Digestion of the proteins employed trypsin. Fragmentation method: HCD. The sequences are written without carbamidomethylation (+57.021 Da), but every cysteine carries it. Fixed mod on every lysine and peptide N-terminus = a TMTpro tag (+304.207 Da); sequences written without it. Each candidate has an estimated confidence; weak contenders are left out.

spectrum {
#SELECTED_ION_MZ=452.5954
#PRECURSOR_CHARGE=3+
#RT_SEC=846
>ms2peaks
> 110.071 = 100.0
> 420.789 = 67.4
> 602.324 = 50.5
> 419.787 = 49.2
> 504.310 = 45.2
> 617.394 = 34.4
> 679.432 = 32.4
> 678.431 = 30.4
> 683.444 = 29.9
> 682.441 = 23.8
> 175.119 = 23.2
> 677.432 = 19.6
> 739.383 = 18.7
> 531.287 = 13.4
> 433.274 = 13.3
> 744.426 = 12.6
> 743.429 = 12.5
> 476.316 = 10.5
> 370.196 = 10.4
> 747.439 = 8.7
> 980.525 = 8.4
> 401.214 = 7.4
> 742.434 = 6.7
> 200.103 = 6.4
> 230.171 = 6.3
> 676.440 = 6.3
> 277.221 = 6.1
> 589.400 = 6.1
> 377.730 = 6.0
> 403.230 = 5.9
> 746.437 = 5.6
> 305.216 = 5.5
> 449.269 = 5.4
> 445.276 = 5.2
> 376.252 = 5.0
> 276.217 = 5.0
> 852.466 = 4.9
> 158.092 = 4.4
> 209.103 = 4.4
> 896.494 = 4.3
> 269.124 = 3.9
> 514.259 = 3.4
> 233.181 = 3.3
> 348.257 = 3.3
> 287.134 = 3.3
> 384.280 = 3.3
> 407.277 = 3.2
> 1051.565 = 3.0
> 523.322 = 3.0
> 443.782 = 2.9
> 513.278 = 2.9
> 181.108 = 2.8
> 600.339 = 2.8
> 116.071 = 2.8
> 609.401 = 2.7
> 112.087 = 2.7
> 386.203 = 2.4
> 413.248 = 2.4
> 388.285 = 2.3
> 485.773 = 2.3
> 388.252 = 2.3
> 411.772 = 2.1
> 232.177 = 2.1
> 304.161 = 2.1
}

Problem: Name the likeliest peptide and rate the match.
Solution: AGALHAQVER [0.99]

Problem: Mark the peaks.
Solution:
imm. H	110.071
imm. R-NH3	112.087
y(1)-NH3	158.092
y(1)	175.119
internal HA-CO	181.108
internal AQ	200.103
internal HA	209.103
y(2)-NH3	287.134
y(2)	304.161
cleaved tag	305.216
a(1)	348.257
y(6)(2+)	370.196
b(1)	376.252
b(5)(2+)	377.730
y(3)-NH3	386.203
y(3)	403.230
b(6)(2+)	413.248
b(2)	433.274
a(3)	476.316
b(3)	504.310
y(4)-H2O	513.278
y(4)-NH3	514.259
y(4)	531.287
a(4)	589.400
y(5)	602.324
b(4)	617.394
y(6)	739.383
y(7)	852.466
y(9)	980.525